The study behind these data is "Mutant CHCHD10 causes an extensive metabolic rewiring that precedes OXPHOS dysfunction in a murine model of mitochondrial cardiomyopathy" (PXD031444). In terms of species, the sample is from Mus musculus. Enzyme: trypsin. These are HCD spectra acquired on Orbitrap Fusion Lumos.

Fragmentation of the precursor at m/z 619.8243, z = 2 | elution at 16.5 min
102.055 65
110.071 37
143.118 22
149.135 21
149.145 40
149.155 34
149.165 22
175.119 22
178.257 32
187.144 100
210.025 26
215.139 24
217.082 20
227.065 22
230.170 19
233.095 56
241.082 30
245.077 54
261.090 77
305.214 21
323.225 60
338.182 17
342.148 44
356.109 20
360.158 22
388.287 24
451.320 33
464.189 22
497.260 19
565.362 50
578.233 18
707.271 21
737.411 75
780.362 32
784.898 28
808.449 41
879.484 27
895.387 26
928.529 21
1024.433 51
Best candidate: EMVAAGDNK(+304.21)
Confidence: 99%
Modified residues: a TMTpro tag on K9
Molecular formula: C45[13C]7H88N12[15N]2O18S
Calculated mass: 1237.6297 Da
Matched intensity: 37%
Backbone bonds with an ion: 6 of 8
Source protein: Glutaminase kidney isoform, mitochondrial (Gls, D3Z7P3)
Residues: 127-135
Species: Mus musculus
Order not shown by the fragments: E1-M2, G6-D7
Fragment ions: 451.320 -> y1 +K(+304.21); 565.362 -> y2 +N; 737.411 -> y4 +GD; 808.449 -> y5 +A; 879.484 -> y6 +A; 261.090 -> b2 +EM; 360.158 -> b3 +V; 342.148 -> b3-H2O; 102.055 -> a1; 233.095 -> a2; 305.214 -> tag ion